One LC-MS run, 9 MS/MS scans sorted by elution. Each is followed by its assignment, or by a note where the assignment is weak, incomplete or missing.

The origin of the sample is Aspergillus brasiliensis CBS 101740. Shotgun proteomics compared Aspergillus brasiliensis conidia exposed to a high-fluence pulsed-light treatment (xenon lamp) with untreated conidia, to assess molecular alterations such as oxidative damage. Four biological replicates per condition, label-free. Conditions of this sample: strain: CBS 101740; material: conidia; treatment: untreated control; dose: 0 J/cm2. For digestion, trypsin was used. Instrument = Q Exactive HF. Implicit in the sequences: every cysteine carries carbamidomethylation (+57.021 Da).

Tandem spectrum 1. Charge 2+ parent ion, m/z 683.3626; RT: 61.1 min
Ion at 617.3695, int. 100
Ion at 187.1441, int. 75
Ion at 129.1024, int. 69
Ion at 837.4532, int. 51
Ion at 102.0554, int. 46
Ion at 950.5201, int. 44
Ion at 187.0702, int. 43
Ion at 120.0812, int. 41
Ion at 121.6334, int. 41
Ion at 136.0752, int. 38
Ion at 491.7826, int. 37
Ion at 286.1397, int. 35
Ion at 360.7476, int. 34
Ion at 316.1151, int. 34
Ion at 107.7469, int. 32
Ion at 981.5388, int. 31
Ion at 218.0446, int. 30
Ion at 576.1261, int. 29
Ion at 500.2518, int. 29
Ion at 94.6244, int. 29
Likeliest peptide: VGEELGYPLM[+15.9949]LK via the M+1 peak
Reliability: 85%
Could also be: none found
Modified residues: oxidation on M10 | Formula: C62H101N13O19S | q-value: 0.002 | Protein: Phosphoribosylaminoimidazole carboxylase (ASPBRDRAFT_27719, A0A1L9USV3)
Explained peaks: [(102.0554, "imm. E"), (129.1024, "a(2)"), (136.0752, "imm. Y"), (286.1397, "b(3)"), (316.1151, "GEE internal"), (617.3695, "y(5)"), (837.4532, "y(7)"), (950.5201, "y(8)")]

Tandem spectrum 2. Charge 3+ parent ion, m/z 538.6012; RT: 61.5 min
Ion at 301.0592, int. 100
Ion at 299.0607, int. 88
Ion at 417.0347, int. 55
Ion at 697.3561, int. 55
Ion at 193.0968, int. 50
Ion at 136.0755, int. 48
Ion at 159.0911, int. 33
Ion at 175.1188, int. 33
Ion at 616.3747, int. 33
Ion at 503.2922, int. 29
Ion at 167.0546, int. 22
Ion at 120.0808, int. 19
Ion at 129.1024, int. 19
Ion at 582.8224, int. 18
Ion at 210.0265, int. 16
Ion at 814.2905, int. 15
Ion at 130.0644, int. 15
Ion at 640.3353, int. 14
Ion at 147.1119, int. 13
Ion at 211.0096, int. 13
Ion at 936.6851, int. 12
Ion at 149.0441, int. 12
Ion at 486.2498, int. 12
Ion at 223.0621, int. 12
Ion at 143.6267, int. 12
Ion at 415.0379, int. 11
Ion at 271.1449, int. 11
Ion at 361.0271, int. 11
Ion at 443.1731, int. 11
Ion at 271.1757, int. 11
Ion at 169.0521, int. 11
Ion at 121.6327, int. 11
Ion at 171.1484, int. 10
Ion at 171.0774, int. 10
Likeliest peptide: GYNDVDQLAINTIR, carrying a sodium ion in place of a proton (+21.982 Da) at an undetermined site
Reliability: 90%
Could also be: none found
Protein: Transketolase (ASPBRDRAFT_194499, A0A1L9UPI5)
Explained peaks: [(136.0755, "imm. Y"), (175.1188, "y(1)"), (193.0968, "a(2)"), (271.1757, "y(2)-NH3"), (503.2922, "y(4)"), (582.8224, "y(10)^2"), (616.3747, "y(5)"), (640.3353, "y(11)^2"), (697.3561, "y(12)^2"), (814.2905, "b(7)")]

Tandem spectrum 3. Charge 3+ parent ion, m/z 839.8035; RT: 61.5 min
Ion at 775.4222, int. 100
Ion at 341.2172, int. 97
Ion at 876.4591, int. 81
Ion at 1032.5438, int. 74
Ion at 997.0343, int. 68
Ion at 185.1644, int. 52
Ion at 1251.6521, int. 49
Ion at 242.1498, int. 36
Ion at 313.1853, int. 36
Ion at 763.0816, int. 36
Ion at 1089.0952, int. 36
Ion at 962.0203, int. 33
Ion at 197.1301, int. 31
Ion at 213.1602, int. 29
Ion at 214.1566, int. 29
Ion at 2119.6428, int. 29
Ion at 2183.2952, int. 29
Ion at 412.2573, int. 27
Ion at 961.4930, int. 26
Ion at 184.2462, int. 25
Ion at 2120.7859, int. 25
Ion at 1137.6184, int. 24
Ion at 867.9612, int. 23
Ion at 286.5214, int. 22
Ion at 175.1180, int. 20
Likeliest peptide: VIQIAAGLPSTSKNGKDLTN[+0.9840]TFLK
Reliability: 50%
Could also be: VIQIAAGLPSTSKN[+0.9840]GKDLTNTFLK (confidence 30%)
Explained peaks, assuming the first: [(185.1644, "a(2)"), (213.1602, "b(2)"), (214.1566, "IQ-CO internal"), (242.1498, "IQ internal"), (313.1853, "QIA internal"), (341.2172, "b(3)"), (775.4222, "y(14)-H2O^2"), (867.9612, "y(16)-NH3^2"), (876.4591, "y(16)^2"), (997.0343, "y(19)^2"), (1032.5438, "y(20)^2"), (1089.0952, "y(21)^2"), (1137.6184, "y(10)"), (1251.6521, "y(11)")]

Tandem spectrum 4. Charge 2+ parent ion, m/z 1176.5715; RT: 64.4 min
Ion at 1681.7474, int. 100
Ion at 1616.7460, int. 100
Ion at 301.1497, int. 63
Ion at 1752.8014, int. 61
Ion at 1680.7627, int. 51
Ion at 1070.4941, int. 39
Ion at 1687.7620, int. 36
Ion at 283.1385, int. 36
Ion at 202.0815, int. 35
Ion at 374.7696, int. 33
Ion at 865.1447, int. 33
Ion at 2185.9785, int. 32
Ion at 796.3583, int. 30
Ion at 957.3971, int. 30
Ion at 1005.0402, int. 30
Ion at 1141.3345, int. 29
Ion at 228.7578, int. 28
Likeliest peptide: NSVISVAPSPTNNLFATGSGDM[+15.9949]R via the M+1 peak
Reliability: 35%
Could also be: NSVISVAPSPTNN[+0.9840]LFATGSGDM[+15.9949]R (confidence 25%)
Explained peaks, assuming the first: [(202.0815, "b(2)"), (283.1385, "b(3)-H2O"), (301.1497, "b(3)"), (957.3971, "y(9)"), (1070.4941, "y(10)"), (1680.7627, "y(16)")]

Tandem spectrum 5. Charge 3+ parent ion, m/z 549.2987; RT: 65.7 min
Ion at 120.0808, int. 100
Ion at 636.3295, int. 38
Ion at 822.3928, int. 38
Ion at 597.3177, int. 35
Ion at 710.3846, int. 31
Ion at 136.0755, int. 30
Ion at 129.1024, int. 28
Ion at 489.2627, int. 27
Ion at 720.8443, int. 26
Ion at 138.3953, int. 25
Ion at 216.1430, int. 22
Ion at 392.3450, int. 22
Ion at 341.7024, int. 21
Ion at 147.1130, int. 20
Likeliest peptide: AQLHFILGEFAEAAK via the M+1 peak
Reliability: 90%
Could also be: none found
Modified residues: none | Formula: C77H117N19O21 | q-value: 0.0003 | Protein: Uncharacterized protein (ASPBRDRAFT_134507, A0A1L9U8C5)
Explained peaks: [(120.0808, "imm. F"), (129.1024, "y(1)-H2O"), (147.1130, "y(1)"), (489.2627, "y(5)"), (597.3177, "b(5)"), (636.3295, "y(6)"), (710.3846, "b(6)"), (822.3928, "y(8)")]

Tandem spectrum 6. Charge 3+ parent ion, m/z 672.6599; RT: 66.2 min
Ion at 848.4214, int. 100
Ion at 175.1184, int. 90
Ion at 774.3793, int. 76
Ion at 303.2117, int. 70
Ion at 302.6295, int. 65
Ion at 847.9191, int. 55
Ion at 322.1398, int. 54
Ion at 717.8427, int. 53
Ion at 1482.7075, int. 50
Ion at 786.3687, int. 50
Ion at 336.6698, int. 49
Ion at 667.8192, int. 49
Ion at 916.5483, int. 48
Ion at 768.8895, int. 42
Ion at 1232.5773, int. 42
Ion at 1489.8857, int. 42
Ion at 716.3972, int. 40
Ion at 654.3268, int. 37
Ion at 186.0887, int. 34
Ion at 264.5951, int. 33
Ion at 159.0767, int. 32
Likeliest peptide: TGYFITPTIVDNPPESSR, carrying a sodium ion in place of a proton (+21.982 Da) at an undetermined site
Reliability: 40%
Could also be: none found
Explained peaks: [(159.0767, "b(2)"), (175.1184, "y(1)"), (322.1398, "b(3)"), (336.6698, "y(6)^2"), (654.3268, "y(6)-H2O"), (717.8427, "y(13)^2"), (774.3793, "y(14)^2"), (786.3687, "y(7)"), (847.9191, "y(15)^2"), (848.4214, "y(15)^2 13C")]

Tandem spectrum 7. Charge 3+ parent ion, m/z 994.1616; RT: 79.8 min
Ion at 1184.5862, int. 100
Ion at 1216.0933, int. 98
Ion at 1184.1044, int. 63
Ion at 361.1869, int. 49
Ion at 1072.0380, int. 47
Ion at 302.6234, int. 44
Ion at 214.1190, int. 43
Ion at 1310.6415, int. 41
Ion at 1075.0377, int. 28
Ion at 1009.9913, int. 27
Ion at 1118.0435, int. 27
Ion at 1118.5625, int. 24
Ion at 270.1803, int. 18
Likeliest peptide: NVFSTPVSEPSDLLLVESLDTM[+15.9949]REER via the M+1 peak
Reliability: 60%
Could also be: none found
Explained peaks: [(214.1190, "b(2)"), (361.1869, "b(3)"), (1009.9913, "y(17)^2"), (1118.0435, "y(19)^2"), (1184.1044, "y(21)-CH4SO^2"), (1216.0933, "y(21)^2")]

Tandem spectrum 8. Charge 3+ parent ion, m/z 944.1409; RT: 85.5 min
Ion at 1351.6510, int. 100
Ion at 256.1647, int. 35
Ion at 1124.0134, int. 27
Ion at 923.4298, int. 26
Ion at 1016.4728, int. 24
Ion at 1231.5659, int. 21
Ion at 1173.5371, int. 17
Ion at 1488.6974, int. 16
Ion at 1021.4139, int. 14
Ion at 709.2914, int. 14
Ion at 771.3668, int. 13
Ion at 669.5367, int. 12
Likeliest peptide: GVVLDVTNWLDEHPGGANALFNFMGR via the M+1 peak
Reliability: 90%
Could also be: none found
Modified residues: none | Formula: C127H189N35O37S | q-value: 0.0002 | Protein: fumarate reductase (NADH) (ASPBRDRAFT_43079, A0A1L9UJ02)
Explained peaks: [(256.1647, "b(3)"), (771.3668, "y(6)"), (923.4298, "y(17)^2"), (1016.4728, "y(18)^2"), (1124.0134, "y(20)^2"), (1173.5371, "y(21)^2"), (1351.6510, "y(13)"), (1488.6974, "y(14)")]

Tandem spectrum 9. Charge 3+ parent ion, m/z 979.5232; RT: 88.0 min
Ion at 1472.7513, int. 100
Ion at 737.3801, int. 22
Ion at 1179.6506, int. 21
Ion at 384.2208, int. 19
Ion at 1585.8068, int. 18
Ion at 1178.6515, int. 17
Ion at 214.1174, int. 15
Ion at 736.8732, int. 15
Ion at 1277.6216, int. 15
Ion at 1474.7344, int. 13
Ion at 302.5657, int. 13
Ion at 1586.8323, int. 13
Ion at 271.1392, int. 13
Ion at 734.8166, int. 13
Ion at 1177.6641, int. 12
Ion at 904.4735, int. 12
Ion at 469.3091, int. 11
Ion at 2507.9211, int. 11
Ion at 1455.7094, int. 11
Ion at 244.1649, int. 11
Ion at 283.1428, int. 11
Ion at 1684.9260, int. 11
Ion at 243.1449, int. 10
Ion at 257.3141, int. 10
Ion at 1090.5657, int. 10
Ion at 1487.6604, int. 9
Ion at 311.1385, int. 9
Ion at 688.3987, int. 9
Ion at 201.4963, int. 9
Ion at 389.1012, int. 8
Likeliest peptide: GGVIGIFFENAFVIPVGESVHTFFQPK
Reliability: 90%
Could also be: none found
Modified residues: none | Formula: C142H206N32O36 | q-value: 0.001 | Protein: AB hydrolase-1 domain-containing protein (ASPBRDRAFT_201318, A0A1L9U3D4)
Explained peaks: [(214.1174, "b(3)"), (244.1649, "y(2)"), (384.2208, "b(5)"), (736.8732, "y(13)^2"), (737.3801, "y(13)^2 13C"), (904.4735, "y(7)"), (1090.5657, "y(9)"), (1455.7094, "y(13)-NH3"), (1472.7513, "y(13)"), (1585.8068, "y(14)"), (1684.9260, "y(15)")]